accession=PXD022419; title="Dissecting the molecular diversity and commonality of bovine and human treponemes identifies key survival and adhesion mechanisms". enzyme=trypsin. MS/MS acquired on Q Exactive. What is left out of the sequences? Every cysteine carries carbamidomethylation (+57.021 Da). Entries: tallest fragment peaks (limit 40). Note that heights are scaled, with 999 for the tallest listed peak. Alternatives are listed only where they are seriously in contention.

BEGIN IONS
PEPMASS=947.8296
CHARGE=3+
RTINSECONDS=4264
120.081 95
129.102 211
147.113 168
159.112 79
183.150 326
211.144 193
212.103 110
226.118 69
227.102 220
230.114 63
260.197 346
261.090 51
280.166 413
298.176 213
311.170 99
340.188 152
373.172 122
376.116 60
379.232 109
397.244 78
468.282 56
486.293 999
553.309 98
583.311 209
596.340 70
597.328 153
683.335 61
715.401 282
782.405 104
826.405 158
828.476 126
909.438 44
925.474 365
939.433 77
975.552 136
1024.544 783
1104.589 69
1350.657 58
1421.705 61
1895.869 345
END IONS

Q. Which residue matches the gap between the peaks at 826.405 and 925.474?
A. The peaks are 99.069 apart, matching valine (V) with residue mass 99.068.

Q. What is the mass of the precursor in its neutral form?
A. Applying (m/z − 1.00728) × 3 yields 2840.467 Da.

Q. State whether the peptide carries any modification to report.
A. The answer is no.

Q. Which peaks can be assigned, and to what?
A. 147.113: y1+ +K | 260.197: y2+ +L | 486.293: y4+ +PE | 715.401: y6+ +TQ | 828.476: y7+ +L | 975.552: y8+ +F | 1104.589: y9+ +E | 1350.657: y11+ +DM | 1421.705: y12+ +A | 553.309: b5+ | 826.405: b8+ +SEG | 925.474: b9+ +V | 1024.544: b10+ +V | 129.102: y1-H2O+ | 468.282: y4-H2O+ | 596.340: y5-H2O+ | 597.328: y5-NH3+ | 226.118: b2-NH3+ | 183.150: internal PL-CO | 211.144: internal PL | 212.103: internal NP | 227.102: internal PE | 230.114: internal TQ | 261.090: internal ME | 280.166: internal PLS-H2O | 298.176: internal PLS | 311.170: internal PNV | 340.188: internal PEL | 373.172: internal VSEG | 376.116: internal DME | 397.244: internal VPLS | 583.311: internal PLSVAD | 120.081: F immonium

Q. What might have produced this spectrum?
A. KNPNVSEGVVPLSVADMEFLTQPELK (confidence 0.99)

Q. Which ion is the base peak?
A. m/z 486.293 represents y4+, namely the last 4 residues (PELK), charge 1+.

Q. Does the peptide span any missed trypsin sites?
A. Yes, 1: after K1.

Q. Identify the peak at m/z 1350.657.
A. m/z 1350.657 is identified as y11+, representing the last 11 residues (DMEFLTQPELK), charge 1+.

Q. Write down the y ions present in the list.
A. y1, y2, y4, y6, y7, y8, y9, y11 and y12.